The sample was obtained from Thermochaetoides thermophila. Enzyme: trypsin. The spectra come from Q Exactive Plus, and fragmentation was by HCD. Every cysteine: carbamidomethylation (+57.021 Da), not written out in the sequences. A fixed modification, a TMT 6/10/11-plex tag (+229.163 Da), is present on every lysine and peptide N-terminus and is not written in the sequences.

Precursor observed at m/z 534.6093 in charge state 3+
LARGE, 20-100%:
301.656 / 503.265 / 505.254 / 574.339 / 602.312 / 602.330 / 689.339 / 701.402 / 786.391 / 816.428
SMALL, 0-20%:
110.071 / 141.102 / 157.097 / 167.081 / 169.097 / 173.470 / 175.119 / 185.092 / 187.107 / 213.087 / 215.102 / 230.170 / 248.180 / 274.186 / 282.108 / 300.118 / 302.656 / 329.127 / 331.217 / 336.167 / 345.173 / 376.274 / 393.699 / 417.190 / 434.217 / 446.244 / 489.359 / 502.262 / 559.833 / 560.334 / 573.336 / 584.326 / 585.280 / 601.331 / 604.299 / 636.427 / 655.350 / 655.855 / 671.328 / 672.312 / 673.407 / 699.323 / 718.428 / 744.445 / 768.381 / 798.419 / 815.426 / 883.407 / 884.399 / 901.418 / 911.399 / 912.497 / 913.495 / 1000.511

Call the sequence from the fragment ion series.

A neutral mass of 1600.806 Da follows from the precursor at m/z 534.6093 with charge 3+.

y series, C-terminal end first, starting from the mass of water plus a proton (19.018):
y1 175.119: +156.101 = R
y2 274.186: +99.067 = V
y3 434.217: +160.031 = C(+57.02)
y4 505.254: +71.037 = A
y5 602.312: +97.058 = P
y6 689.339: +87.027 = S
y7 786.391: +97.052 = P
y8 901.418: +115.027 = D
Remaining mass between the last y ion and MH+: 700.40 = a stretch that the mass alone does not identify

The b-ion series, read from the N-terminus, with a start of 1.007 (one proton):
b1 331.217: +330.210 = T with the terminal +229.16
b2 446.244: +115.027 = D
b3 503.265: +57.021 = G
b4 602.330: +99.065 = V
b5 701.402: +99.072 = V
b6 816.428: +115.026 = D
b8 1000.511: +184.083 = possibly P + S (order not shown)

The peptide in the match is TDGVVDPSPACVR, at 1600.808 Da by calculation.

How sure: 99%
Peak labels: 175.119 -> y1; 274.186 -> y2; 434.217 -> y3; 505.254 -> y4; 602.312 -> y5; 301.656 -> y5^2; 689.339 -> y6; 345.173 -> y6^2; 786.391 -> y7; 393.699 -> y7^2; 901.418 -> y8; 331.217 -> b1; 446.244 -> b2; 503.265 -> b3; 602.330 -> b4; 701.402 -> b5; 816.428 -> b6; 1000.511 -> b8; 417.190 -> y3-NH3; 585.280 -> y5-NH3; 671.328 -> y6-H2O; 672.312 -> y6-NH3; 336.167 -> y6-H2O^2; 768.381 -> y7-H2O; 883.407 -> y8-H2O; 884.399 -> y8-NH3; 584.326 -> b4-H2O; 798.419 -> b6-H2O; 574.339 -> a4; 673.407 -> a5; 141.102 -> int PA-CO; 157.097 -> int GV; 167.081 -> int PS-H2O; 169.097 -> int PA; 185.092 -> int PS; 187.107 -> int VD-CO; 213.087 -> int DP; 215.102 -> int VD; 282.108 -> int DPS-H2O; 300.118 -> int DPS; 329.127 -> int PAC; 230.170 -> whole tag